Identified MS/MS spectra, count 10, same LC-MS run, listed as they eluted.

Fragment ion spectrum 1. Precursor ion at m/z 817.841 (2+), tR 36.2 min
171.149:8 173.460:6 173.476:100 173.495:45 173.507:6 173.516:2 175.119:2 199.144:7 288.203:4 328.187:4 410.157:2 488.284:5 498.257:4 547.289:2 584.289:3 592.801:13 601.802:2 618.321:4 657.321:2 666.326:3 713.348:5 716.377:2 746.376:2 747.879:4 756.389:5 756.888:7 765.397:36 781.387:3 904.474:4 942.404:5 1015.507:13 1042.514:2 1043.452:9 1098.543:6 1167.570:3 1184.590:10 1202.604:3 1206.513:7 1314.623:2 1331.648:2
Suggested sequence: GDAGQYTC[Carboxymethyl]YASNAAGK
ID confidence: 0.90
Backbone bonds with an ion: 6 of 15
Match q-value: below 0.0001
Order not shown by the fragments: G1-Q5, S11-K16
Annotated peaks:
y6	547.289
y7	618.321
y8	781.387
y9	942.404
y10	1043.452
y11	1206.513

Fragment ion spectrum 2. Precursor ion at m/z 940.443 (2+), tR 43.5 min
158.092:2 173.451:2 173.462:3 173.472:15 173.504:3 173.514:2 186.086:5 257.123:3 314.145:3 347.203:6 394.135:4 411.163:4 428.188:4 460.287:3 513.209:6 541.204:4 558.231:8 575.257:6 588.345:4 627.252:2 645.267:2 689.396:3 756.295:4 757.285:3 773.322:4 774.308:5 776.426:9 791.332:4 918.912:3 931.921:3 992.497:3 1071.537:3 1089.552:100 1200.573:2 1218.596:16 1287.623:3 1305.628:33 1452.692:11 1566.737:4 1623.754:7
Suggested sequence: NAAGNFSEPSESTGAITAR
ID confidence: 0.99
Backbone bonds with an ion: 13 of 18
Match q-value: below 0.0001
Order not shown by the fragments: N1-A2, S10-E11, G14-A15, T17-R19
Annotated peaks:
a2	158.092
b2	186.086
b3	257.123
b4	314.145
y3	347.203
b5-NH3	411.163
b5	428.188
y4	460.287
b6-NH3	558.231
b6	575.257
y6	588.345
b7-NH3	645.267
y7	689.396
b8-H2O	773.322
b8-NH3	774.308
y8	776.426
b8	791.332
precursor-NH3++	931.921
y10	992.497
y11-H2O	1071.537
y11	1089.552
y12-H2O	1200.573
y12	1218.596
y13-H2O	1287.623
y13	1305.628
y14	1452.692
y15	1566.737
y16	1623.754

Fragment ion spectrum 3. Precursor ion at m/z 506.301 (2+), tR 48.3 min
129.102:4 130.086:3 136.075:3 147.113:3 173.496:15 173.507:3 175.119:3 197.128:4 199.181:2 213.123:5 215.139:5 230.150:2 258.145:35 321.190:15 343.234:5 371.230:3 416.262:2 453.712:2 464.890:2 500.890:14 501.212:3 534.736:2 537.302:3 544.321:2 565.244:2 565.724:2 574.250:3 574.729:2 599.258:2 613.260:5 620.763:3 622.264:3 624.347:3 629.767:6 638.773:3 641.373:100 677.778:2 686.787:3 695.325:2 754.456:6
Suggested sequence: SGLIPQQIR
ID confidence: 0.99
Backbone bonds with an ion: 5 of 8
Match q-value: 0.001
Order not shown by the fragments: S1-L3, Q7-I8
Annotated peaks:
y1	175.119
a3	230.150
b3	258.145
y5++	321.190
a4	343.234
b4	371.230
y3	416.262
y4	544.321
y5-NH3	624.347
y5	641.373
y6	754.456

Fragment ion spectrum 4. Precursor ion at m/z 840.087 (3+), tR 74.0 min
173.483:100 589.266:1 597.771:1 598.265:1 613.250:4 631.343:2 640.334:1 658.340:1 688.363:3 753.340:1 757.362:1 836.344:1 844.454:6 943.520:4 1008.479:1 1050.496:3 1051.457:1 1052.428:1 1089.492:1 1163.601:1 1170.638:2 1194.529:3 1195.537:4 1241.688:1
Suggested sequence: SSSVRGGSGWGAGMAGGLVGVGGIQGEK
ID confidence: 0.90
Backbone bonds with an ion: 7 of 27
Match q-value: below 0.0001
Order not shown by the fragments: S1-A12, G13-M14, G16-L18, G20-V21, G23-K28
Annotated peaks:
y6	631.343
y7	688.363
b9-H2O	757.362
y9	844.454
y10	943.520
b12	1089.492
y26-H2O++	1163.601
y13	1170.638
y14	1241.688

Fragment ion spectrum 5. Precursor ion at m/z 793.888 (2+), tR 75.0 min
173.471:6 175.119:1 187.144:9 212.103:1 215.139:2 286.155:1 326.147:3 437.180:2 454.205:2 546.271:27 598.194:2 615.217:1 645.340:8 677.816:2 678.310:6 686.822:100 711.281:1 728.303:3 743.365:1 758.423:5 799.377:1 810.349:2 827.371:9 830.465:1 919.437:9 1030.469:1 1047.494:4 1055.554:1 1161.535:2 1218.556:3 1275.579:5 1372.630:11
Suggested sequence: TLPGGNQC[Carboxymethyl]IVPIC[Carboxymethyl]R
ID confidence: 0.99
Backbone bonds with an ion: 11 of 13
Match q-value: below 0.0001
Order not shown by the fragments: P11-C13
Annotated peaks:
y1	175.119
a2	187.144
int PGG	212.103
b2	215.139
int PGGN	326.147
int PGGNQ	454.205
y4	546.271
int PGGNQC[Carboxymethyl]	615.217
y5	645.340
y12-NH3++	678.310
y12++	686.822
y13++	743.365
y6	758.423
y7	919.437
y8-NH3	1030.469
y8	1047.494
y9	1161.535
y10	1218.556
y11	1275.579
y12	1372.630

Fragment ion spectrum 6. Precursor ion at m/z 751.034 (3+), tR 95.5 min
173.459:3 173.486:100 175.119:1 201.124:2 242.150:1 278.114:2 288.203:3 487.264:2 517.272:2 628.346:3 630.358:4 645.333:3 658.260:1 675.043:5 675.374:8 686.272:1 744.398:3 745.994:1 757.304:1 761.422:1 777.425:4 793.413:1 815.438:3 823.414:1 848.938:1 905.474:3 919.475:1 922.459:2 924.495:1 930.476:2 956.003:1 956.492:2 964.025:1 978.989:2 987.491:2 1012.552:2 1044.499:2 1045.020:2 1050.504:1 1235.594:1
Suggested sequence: YNNFQVHLDSQQFLNDLR
ID confidence: 0.99
Backbone bonds with an ion: 9 of 17
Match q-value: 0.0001
Order not shown by the fragments: Y1-N2, F4-L8, D9-Q11, N15-D16
Annotated peaks:
y1	175.119
b2	278.114
y2	288.203
y4	517.272
y5	630.358
y6	777.425
y7	905.474
y15++	930.476
y16-NH3++	978.989
y16++	987.491
y10	1235.594

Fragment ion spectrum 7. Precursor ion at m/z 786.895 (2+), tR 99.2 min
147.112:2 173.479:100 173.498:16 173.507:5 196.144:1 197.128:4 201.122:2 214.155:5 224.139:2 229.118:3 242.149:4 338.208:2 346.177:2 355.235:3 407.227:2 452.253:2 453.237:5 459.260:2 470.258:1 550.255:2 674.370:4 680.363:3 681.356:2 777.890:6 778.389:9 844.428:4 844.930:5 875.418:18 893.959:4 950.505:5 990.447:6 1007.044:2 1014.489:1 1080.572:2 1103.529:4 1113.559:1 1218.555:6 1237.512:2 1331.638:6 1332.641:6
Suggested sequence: QLLDLDPEVEC[Carboxymethyl]LK
ID confidence: 0.99
Backbone bonds with an ion: 7 of 12
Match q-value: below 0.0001
Order not shown by the fragments: Q1-L2, P7-V9, E10-L12
Annotated peaks:
y1	147.112
a2	214.155
b2-H2O	224.139
b2	242.149
b3-NH3	338.208
b3	355.235
b4-H2O	452.253
b4-NH3	453.237
b4	470.258
y4	550.255
b6-H2O	680.363
precursor-H2O++	777.890
precursor-NH3++	778.389
y7	875.418
y8	990.447
y9	1103.529
y10	1218.555
y11	1331.638
y11 isotope	1332.641

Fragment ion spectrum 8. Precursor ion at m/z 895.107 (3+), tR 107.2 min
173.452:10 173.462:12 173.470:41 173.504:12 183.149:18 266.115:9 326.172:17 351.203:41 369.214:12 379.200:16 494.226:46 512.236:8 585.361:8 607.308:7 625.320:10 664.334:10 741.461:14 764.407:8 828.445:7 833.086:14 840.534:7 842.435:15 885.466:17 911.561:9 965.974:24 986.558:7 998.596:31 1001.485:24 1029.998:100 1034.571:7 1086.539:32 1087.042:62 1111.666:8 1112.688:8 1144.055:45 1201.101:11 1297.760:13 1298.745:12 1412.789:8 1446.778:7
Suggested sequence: EGPIDLGAC[Carboxymethyl]NQDDWISAVRPVIEK
ID confidence: 0.99
Backbone bonds with an ion: 17 of 23
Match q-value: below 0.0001
Order not shown by the fragments: E1-G2, P3-I4, P20-K24
Annotated peaks:
b3-H2O	266.115
int PID	326.172
b4-H2O	379.200
b5-H2O	494.226
b5	512.236
y5	585.361
b6-H2O	607.308
b6	625.320
b7-H2O	664.334
y6	741.461
y13++	764.407
y14++	828.445
y22+++	833.086
y7	840.534
y15++	885.466
y8	911.561
y16++	965.974
y9	998.596
y17++	1001.485
y18++	1029.998
y19++	1086.539
y19++ isotope	1087.042
y10	1111.666
y20++	1144.055
y11	1297.760
y12	1412.789

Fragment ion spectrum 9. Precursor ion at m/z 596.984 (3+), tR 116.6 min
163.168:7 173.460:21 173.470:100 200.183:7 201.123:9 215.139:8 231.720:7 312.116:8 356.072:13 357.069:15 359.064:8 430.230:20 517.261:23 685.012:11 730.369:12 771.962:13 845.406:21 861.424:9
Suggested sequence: EVLLQTFLDNVSPGEK
ID confidence: 0.90
Backbone bonds with an ion: 4 of 15
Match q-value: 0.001
Order not shown by the fragments: E1-L8, N10-V11, P13-K16
Annotated peaks:
a2	201.123
y4	430.230
y5	517.261
y7	730.369
y8	845.406

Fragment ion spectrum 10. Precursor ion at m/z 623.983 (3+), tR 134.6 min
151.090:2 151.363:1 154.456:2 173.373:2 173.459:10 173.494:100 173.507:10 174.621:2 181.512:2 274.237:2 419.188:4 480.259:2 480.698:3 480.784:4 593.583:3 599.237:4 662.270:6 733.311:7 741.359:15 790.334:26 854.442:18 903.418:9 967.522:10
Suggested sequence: HLDFLDILLGAQDEDR
ID confidence: 0.90
Backbone bonds with an ion: 7 of 15
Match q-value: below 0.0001
Order not shown by the fragments: H1-D6, Q12-D13, E14-R16
Annotated peaks:
y3	419.188
y5	662.270
y6	733.311
b6	741.359
y7	790.334
b7	854.442
y8	903.418
b8	967.522

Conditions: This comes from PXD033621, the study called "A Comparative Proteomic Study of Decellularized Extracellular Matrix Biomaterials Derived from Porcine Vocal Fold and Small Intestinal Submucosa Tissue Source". Sample organism: Sus scrofa. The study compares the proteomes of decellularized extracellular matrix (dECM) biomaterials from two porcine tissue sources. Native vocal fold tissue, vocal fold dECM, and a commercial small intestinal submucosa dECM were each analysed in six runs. Sample conditions: material: vocal fold; treatment: decellularized. Enzymatic digestion was performed using trypsin. For these measurements the instrument was Orbitrap Fusion.